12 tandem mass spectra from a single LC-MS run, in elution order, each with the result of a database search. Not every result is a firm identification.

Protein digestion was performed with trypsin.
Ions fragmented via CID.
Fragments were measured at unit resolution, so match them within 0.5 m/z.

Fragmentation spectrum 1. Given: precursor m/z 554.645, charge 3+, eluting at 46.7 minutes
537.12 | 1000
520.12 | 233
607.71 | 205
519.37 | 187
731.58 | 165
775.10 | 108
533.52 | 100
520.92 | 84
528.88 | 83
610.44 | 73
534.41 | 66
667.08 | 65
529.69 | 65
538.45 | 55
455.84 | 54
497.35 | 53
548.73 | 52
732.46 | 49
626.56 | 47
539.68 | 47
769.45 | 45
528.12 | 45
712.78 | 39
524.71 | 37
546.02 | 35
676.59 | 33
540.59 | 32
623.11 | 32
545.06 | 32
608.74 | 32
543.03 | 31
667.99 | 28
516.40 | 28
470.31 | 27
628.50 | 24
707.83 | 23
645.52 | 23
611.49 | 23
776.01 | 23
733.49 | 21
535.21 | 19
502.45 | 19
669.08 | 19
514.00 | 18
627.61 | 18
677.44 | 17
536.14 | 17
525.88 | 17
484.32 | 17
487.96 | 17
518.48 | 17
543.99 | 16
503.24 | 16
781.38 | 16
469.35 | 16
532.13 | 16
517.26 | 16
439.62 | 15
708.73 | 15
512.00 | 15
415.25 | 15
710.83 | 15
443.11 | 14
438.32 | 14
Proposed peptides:
#1 ISEILLDH(cam)GAPIQAK [0.35]
Interpreted peaks: 731.58 = y13++, 775.10 = y14++

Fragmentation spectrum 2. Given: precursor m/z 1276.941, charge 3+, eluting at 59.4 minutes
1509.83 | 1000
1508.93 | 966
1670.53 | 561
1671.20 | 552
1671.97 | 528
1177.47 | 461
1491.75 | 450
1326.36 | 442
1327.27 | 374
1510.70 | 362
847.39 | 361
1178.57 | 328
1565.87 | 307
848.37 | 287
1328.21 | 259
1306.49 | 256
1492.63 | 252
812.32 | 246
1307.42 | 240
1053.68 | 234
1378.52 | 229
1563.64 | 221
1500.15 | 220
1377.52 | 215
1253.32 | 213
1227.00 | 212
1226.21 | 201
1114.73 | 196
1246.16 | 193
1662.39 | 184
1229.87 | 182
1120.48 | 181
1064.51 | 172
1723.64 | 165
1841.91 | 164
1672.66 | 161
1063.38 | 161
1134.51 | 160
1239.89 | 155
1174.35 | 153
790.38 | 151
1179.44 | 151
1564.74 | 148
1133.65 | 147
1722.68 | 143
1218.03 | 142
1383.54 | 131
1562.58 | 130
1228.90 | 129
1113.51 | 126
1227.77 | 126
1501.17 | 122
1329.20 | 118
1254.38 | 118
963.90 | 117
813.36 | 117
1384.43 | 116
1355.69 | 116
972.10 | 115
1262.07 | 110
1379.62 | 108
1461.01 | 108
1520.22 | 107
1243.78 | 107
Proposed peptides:
#1 SGGASEPLLPHQPSLETQLYC(cam)GQ(deam)AEGGSEGPSTSGTLK [0.55]
#2 SGGASEPLLPHQPSLETQLYC(cam)GQAEGGSEGPSTSGTLK picked at isotope +1 [0.20]
#3 SGGASEPLLPHQPSLETQ(deam)LYC(cam)GQAEGGSEGPSTSGTLK [0.10]
Interpreted peaks, taking the likeliest candidate: 790.38 = y8, 812.32 = b9, 813.36 = b9 13C, 847.39 = y9, 972.10 = b19++, 1053.68 = b20++, 1063.38 = y11, 1064.51 = y21++, 1120.48 = y12, 1133.65 = b21++, 1177.47 = y13, 1178.57 = y13 13C, 1227.00 = b23++ or y24-H2O++, 1262.07 = b24++, 1306.49 = y14, 1307.42 = y14 13C, 1326.36 = b25++, 1377.52 = y15, 1378.52 = y15 13C, 1491.75 = b29++, 1500.15 = y29-H2O++, 1508.93 = y29++, 1520.22 = b30++, 1563.64 = y17, 1564.74 = y17 13C, 1565.87 = y30++, 1670.53 = y32++, 1723.64 = y18, 1841.91 = b37++

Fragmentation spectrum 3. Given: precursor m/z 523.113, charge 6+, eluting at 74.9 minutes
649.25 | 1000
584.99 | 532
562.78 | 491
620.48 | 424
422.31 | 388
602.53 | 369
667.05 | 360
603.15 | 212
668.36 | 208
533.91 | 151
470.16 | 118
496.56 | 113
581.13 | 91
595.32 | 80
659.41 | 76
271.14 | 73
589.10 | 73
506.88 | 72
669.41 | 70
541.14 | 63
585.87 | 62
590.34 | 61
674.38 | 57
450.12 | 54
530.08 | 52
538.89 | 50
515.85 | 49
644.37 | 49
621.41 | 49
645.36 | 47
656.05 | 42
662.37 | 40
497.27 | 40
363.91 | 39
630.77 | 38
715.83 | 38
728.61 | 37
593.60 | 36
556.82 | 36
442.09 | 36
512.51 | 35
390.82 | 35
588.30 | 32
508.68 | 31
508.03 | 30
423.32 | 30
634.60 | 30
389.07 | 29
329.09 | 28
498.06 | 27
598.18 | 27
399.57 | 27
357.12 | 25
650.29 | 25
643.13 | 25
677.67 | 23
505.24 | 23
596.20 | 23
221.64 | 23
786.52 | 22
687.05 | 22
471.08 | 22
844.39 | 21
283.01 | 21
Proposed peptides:
#1 VADALAN(deam)AAGHLDDLPGALSALSDLHAHKLR [0.80]
Interpreted peaks: 357.12 = b4, 470.16 = b5, 471.08 = b5 13C, 496.56 = b11++, 562.78 = y16+++, 595.32 = y10++, 668.36 = b14++

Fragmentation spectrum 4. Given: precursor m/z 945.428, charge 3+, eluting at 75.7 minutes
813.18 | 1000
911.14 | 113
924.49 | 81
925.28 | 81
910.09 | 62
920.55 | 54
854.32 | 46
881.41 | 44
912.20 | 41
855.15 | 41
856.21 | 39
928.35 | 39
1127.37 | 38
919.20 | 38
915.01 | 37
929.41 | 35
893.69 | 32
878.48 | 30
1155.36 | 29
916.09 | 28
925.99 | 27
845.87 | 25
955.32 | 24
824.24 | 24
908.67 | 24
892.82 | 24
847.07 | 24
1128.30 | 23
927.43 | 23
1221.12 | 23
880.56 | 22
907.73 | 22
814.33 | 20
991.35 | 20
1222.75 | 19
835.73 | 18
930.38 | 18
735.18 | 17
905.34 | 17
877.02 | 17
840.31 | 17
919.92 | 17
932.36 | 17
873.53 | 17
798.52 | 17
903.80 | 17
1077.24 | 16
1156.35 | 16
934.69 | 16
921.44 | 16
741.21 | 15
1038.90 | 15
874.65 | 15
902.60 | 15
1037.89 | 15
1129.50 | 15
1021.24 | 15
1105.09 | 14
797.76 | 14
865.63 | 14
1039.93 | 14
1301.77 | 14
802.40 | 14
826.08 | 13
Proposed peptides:
#1 (cam)-GYHANFC(cam)LGPC(cam)PYIWSLDTQYSK [0.25]
#2 GYH(cam)ANFC(cam)LGPC(cam)PYIWSLDTQYSK [0.05]
Same sequence; the site is what is uncertain.
Interpreted peaks, taking the likeliest candidate: 924.49 = y8-NH3

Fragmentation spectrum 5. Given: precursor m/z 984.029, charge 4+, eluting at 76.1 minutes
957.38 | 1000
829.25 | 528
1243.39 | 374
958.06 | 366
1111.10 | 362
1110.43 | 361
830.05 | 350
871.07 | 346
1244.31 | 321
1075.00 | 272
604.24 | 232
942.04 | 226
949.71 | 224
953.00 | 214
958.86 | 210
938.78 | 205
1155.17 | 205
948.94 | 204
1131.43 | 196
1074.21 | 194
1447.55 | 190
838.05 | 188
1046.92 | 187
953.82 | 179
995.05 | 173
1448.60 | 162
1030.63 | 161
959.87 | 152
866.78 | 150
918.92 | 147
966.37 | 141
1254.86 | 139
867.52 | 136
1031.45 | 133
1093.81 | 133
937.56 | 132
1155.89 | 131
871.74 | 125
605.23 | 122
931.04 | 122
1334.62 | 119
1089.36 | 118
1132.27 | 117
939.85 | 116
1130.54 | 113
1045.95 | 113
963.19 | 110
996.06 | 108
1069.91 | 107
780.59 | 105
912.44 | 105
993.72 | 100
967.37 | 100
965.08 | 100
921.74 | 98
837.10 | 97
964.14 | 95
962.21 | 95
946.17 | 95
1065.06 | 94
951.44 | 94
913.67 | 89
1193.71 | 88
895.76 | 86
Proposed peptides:
#1 VADALANAAGHLDDLPGALSALSDLHAHKLRVDPVNFK picked at isotope +1 [0.90]
Backbone bonds with an ion: 4 of 37
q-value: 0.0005
Interpreted peaks: 604.24 = y5, 605.23 = y5 13C, 829.25 = y23+++, 837.10 = b18++ or b26+++, 1074.21 = y19++, 1110.43 = b33+++, 1130.54 = y20++ or b24++, 1243.39 = y23++, 1334.62 = b14, 1447.55 = b15, 1448.60 = b15 13C

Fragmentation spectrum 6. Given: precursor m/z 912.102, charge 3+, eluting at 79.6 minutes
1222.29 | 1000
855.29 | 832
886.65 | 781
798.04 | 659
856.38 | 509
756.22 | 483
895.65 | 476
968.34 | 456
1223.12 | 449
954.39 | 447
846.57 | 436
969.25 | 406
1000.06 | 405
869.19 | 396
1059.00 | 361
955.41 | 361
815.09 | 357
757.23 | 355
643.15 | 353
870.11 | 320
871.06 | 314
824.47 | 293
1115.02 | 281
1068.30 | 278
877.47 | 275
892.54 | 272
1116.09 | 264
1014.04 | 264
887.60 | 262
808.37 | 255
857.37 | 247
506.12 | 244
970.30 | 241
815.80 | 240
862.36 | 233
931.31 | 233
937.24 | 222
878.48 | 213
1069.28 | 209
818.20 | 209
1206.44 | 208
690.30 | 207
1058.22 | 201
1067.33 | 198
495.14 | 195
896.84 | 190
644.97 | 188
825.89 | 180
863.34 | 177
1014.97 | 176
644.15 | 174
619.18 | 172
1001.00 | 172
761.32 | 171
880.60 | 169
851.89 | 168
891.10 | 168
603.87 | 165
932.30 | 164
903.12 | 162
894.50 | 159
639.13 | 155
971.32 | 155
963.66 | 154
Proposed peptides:
#1 (cam)-AVNAC(cam)GINC(cam)SALLQDDITAAIQC(cam)AK [0.40]
Interpreted peaks: 506.12 = y4, 619.18 = y5, 644.97 = b12++, 690.30 = y6, 761.32 = y7, 815.80 = y15++, 862.36 = y8, 880.60 = b16++, 937.24 = b17++, 1115.02 = b21++

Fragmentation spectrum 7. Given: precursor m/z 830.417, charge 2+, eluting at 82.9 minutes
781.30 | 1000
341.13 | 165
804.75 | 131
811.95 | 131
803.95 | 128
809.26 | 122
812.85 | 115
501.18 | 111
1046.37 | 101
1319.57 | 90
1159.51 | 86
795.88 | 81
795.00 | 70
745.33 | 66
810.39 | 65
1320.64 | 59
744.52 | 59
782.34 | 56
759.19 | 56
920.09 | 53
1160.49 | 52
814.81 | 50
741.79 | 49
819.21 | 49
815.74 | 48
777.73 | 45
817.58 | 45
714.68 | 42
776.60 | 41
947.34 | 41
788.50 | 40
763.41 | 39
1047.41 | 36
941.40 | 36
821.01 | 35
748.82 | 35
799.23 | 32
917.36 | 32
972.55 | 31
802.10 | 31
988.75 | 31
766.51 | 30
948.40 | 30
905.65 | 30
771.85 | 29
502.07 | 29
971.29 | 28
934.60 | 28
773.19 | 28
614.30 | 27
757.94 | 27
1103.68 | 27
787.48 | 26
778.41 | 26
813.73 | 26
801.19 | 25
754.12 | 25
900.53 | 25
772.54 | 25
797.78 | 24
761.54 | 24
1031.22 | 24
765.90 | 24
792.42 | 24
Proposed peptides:
#1 (cam)-IEEFLEEVLC(cam)PPK [0.40]
Interpreted peaks: 341.13 = y3, 501.18 = y4, 502.07 = y4 13C, 614.30 = y5, 745.33 = y12++, 947.34 = b7, 948.40 = b7 13C, 1046.37 = b8, 1047.41 = b8 13C, 1159.51 = b9, 1160.49 = b9 13C, 1319.57 = b10, 1320.64 = b10 13C

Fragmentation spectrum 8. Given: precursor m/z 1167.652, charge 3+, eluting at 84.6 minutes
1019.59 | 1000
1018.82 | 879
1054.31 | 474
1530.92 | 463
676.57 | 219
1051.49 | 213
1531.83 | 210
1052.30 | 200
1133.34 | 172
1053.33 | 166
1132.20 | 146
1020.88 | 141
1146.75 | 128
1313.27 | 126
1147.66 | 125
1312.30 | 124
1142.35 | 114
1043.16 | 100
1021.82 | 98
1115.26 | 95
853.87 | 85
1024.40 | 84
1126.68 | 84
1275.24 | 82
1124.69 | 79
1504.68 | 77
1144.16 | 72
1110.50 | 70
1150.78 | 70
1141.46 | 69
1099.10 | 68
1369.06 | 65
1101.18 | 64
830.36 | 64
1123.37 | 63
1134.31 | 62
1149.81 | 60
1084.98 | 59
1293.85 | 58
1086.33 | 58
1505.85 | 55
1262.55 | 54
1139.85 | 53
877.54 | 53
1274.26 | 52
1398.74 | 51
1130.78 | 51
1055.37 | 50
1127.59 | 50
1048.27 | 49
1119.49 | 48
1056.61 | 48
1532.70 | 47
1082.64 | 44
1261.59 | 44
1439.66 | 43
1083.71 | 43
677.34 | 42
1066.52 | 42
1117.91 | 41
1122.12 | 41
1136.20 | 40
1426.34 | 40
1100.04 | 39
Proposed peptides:
#1 LLDVPILLTEQYPEGLGPTVPELGAQGIRPVSK picked at isotope +1 [0.50]
#2 LLDVPILLTEQYPEGLGPTVPELGAQ(deam)GIRPVSK [0.05]
Either deamidation, or the instrument picked a heavier isotope.
Interpreted peaks, taking the likeliest candidate: 676.57 = y13++, 853.87 = y17++, 877.54 = b8, 1020.88 = y29+++, 1051.49 = y21++, 1133.34 = y22++, 1261.59 = y24++, 1312.30 = y25++, 1398.74 = b12

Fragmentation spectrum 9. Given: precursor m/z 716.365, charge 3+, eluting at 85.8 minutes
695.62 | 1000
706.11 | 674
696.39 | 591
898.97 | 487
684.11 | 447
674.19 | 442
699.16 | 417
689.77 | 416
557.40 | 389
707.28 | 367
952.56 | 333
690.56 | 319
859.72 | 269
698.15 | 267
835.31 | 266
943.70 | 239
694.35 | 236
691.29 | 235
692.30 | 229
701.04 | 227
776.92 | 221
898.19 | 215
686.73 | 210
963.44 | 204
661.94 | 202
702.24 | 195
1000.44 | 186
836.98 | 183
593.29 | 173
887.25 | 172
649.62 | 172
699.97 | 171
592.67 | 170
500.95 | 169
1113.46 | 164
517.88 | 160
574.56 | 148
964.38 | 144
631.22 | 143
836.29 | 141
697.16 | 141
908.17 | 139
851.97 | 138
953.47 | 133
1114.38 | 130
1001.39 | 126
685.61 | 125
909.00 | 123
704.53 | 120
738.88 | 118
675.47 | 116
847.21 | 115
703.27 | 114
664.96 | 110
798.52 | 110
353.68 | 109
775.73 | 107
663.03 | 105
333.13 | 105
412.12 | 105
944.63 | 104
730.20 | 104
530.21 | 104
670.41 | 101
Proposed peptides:
#1 (cam)-DASVAEAWLIAQEPYLASR [0.60]
#2 D(cam)ASVAEAWLIAQEPYLASR [0.10]
Same sequence; the site is what is uncertain.
Interpreted peaks, taking the likeliest candidate: 333.13 = y3, 353.68 = y6++, 412.12 = b4-H2O, 500.95 = b5 or b9++, 517.88 = y9++, 557.40 = b10++, 592.67 = b11++, 701.04 = b7, 706.11 = y6, 707.28 = y6 13C, 835.31 = y7, 836.29 = y7 13C, 887.25 = b8, 898.97 = b16-H2O++, 952.56 = y17++, 963.44 = y8, 964.38 = y8 13C, 1000.44 = b9, 1001.39 = b9 13C, 1113.46 = b10, 1114.38 = b10 13C

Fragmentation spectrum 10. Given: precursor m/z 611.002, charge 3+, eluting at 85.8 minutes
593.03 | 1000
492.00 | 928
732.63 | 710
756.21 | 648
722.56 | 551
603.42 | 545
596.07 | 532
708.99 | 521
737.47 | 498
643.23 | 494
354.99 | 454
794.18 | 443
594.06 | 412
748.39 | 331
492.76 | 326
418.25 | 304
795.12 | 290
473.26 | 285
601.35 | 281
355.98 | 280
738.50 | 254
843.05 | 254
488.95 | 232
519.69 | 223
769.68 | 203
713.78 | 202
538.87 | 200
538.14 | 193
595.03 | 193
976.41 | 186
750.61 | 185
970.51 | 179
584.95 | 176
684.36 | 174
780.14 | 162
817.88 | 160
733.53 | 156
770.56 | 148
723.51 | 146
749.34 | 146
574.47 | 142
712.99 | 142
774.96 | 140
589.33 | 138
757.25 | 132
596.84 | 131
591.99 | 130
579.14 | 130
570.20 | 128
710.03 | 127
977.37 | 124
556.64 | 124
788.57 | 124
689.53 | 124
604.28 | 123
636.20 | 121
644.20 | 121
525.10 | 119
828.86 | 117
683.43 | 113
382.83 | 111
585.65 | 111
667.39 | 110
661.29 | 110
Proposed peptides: unknown

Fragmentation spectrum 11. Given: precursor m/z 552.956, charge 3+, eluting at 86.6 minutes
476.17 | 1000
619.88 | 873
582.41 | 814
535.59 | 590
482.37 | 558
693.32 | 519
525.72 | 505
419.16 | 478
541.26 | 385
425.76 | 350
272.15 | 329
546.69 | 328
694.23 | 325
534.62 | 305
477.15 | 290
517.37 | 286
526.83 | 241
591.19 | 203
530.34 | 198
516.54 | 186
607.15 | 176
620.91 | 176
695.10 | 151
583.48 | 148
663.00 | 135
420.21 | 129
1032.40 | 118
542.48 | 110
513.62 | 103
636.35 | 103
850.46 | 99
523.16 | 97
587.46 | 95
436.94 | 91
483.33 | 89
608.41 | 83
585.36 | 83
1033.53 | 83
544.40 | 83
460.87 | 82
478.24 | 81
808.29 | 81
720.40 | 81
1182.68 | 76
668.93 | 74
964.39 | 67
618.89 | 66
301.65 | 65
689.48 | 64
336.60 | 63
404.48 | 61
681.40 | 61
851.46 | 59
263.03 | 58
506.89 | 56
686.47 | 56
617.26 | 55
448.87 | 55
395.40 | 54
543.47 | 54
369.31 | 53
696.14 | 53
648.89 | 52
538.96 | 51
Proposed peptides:
#1 (cam)-HGSALDVLLSMGFPR [0.55]
#2 H(cam)GSALDVLLSMGFPR [0.15]
Same sequence; the site is what is uncertain.
Interpreted peaks, taking the likeliest candidate: 272.15 = y2, 369.31 = b7++, 419.16 = y3, 420.21 = y3 13C, 425.76 = b8++, 460.87 = y8++, 476.17 = y4, 477.15 = y4 13C, 482.37 = b9++, 523.16 = b5, 525.72 = b10++, 582.41 = b11-H2O++, 591.19 = b11++, 607.15 = y5, 619.88 = b12++, 693.32 = b13++, 694.23 = y6, 695.10 = y6 13C, 850.46 = b8, 851.46 = b8 13C

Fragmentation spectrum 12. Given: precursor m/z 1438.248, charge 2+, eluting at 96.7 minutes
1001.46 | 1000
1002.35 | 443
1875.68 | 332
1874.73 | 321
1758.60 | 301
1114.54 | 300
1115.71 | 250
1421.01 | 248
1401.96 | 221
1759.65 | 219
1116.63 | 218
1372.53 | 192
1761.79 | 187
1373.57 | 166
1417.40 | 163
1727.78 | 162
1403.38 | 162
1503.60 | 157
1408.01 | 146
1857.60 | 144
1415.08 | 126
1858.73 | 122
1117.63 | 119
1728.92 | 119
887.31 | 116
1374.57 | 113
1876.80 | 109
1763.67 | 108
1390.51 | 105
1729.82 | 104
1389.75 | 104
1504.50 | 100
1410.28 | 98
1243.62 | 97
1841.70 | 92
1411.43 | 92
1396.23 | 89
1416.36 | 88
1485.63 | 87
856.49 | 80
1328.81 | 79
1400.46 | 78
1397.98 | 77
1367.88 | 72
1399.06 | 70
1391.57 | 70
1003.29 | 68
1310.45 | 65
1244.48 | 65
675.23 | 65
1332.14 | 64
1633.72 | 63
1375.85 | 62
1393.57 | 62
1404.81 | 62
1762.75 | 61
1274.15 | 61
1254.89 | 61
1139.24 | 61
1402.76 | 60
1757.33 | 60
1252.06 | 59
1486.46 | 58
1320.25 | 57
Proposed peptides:
#1 (cam)-NLEVLNFFNNQIEELPTQISSLQK [0.35]
Interpreted peaks: 675.23 = y6, 887.31 = b7, 1001.46 = y9, 1002.35 = y9 13C, 1114.54 = y10, 1115.71 = y10 13C, 1243.62 = y11, 1372.53 = b11-H2O or y12, 1390.51 = b11, 1391.57 = b11 13C, 1485.63 = y13 or b12-H2O, 1503.60 = b12, 1504.50 = b12 13C, 1727.78 = y15, 1728.92 = y15 13C, 1761.79 = b14, 1762.75 = b14 13C, 1841.70 = y16, 1874.73 = b15, 1875.68 = b15 13C